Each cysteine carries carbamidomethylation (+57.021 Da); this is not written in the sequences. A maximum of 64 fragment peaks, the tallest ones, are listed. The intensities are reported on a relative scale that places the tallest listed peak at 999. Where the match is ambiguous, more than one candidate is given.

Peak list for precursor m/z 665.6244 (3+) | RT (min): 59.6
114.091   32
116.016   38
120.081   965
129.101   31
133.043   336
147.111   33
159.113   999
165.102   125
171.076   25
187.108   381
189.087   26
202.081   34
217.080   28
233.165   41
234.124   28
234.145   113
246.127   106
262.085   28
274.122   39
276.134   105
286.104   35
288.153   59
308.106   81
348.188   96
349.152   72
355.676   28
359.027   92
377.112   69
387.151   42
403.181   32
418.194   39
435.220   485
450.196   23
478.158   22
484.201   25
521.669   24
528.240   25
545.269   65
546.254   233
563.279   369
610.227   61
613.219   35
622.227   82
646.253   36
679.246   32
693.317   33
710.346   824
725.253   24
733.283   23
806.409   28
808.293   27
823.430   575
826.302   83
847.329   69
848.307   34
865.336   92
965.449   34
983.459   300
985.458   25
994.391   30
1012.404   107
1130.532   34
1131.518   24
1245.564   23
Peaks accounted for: [(147.111, "y1"), (234.145, "y2"), (348.188, "y3"), (435.220, "y4"), (563.279, "y5"), (710.346, "y6"), (355.676, "y6++"), (823.430, "y7"), (983.459, "y8"), (1130.532, "y9"), (187.108, "b2"), (288.153, "b3"), (403.181, "b4"), (865.336, "b8"), (1012.404, "b9"), (129.101, "y1-H2O"), (418.194, "y4-NH3"), (545.269, "y5-H2O"), (546.254, "y5-NH3"), (693.317, "y6-NH3"), (806.409, "y7-NH3"), (965.449, "y8-H2O"), (646.253, "b6-H2O"), (733.283, "b7-H2O"), (847.329, "b8-H2O"), (848.307, "b8-NH3"), (994.391, "b9-H2O"), (159.113, "a2"), (171.076, "internal-TS-H2O"), (189.087, "internal-TS"), (202.081, "internal-SN"), (217.080, "internal-TD"), (246.127, "internal-CL-CO"), (262.085, "internal-CT"), (274.122, "internal-CL"), (276.134, "internal-FQ"), (308.106, "internal-FC"), (349.152, "internal-SNF"), (377.112, "internal-TDC"), (450.196, "internal-TSNF"), (478.158, "internal-TDCT"), (120.081, "F immonium"), (133.043, "C(cam) immonium")]
Proposed sequence: SVTDCTSNFCLFQSNSK
Posterior probability: 99%
Theoretical neutral mass: 1993.8510 Da
Error: +0.2 ppm
Intensity explained: 89%
From protein: Serotransferrin (TF, Q29443)
Position in protein: 637-653
Protein's organism: Bos taurus
Neutral mass: 1993.851 Da
Residues whose order the peaks leave open: S1-V2, C5-N8

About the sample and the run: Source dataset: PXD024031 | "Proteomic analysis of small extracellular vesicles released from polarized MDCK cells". The specimen is from Canis lupus familiaris. Serum-free media cleared by stepwise centrifugation and 0.22 µm filtration; sEVs pelleted by ultracentrifugation (P100); TCA precipitation; DTT/iodoacetic acid; trypsin; SCX and C18 tip cleanup; EASY-nLC 1200 with Q Exactive Plus, data-dependent MS/MS. Recorded for this sample: strain: MDCK; material: small extracellular vesicles (100,000 g pellet) from conditioned medium; medium: culture medium without fetal bovine serum. The protease used was trypsin.